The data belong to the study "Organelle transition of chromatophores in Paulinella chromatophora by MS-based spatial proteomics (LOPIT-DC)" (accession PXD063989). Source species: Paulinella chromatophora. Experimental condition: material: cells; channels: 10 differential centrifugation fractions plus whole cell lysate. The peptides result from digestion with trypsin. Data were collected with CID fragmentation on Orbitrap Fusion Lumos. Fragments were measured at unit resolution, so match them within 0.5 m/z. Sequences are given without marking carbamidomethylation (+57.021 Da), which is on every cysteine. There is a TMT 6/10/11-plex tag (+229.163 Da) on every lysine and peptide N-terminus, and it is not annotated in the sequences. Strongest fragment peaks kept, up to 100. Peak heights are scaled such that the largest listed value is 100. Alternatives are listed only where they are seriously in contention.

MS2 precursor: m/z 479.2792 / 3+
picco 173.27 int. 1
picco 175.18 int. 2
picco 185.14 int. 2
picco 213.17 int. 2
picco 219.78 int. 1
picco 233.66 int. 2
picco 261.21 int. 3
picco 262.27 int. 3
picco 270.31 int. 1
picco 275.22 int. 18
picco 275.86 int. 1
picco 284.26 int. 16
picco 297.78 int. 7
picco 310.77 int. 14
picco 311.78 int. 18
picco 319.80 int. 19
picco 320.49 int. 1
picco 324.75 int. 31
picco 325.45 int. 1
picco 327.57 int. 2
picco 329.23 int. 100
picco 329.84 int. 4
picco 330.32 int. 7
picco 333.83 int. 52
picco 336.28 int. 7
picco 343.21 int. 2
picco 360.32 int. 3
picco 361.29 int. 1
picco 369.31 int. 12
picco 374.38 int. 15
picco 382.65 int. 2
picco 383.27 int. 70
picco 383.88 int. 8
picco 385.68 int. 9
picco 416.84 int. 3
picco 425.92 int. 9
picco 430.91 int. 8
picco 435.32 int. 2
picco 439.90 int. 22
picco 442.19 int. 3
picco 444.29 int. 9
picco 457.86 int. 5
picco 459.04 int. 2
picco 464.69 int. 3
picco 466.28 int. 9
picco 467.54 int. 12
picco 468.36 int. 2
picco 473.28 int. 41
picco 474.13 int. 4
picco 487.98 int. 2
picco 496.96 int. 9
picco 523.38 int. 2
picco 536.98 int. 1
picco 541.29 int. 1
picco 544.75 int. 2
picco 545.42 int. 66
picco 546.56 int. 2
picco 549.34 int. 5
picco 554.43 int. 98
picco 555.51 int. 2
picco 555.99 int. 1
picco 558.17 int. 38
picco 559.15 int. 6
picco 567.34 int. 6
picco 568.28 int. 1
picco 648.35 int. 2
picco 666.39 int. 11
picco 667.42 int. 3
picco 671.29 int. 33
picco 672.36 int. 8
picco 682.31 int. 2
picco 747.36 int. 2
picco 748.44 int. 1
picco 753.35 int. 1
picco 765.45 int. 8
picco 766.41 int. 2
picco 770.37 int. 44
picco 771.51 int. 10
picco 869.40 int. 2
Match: VHTVVINDPGR
Conf.: 99%
Alternative assignments: none
Chemical formula: C60[13C]4H107N18[15N]O18; Calculated monoisotopic mass: 1434.8146 Da; Precursor error: +0.8 ppm; Backbone bonds with an ion: 7 of 10; Observed mass: 1434.816 Da
Annotated peaks:
y(1): 175.18
b(2)^2: 233.66
b(3)^2: 284.26
b(1) or y(3): 329.23
b(4)^2: 333.83
y(6)^2: 336.28
b(5)-18^2: 374.38
b(5)^2: 383.27
y(7)^2: 385.68
b(6)^2: 439.90
y(4): 444.29
b(2): 466.28
parent-18^3: 473.28
b(7)^2: 496.96
b(8)-18^2 or y(10)-18^2: 545.42
b(3)-18: 549.34
y(10)^2 or b(8)^2: 554.43
y(5): 558.17
y(5) M+1: 559.15
b(3): 567.34
b(3) M+1: 568.28
b(4): 666.39
b(4) M+1: 667.42
y(6): 671.29
y(6) M+1: 672.36
b(5): 765.45
b(5) M+1: 766.41
y(7): 770.37
y(7) M+1: 771.51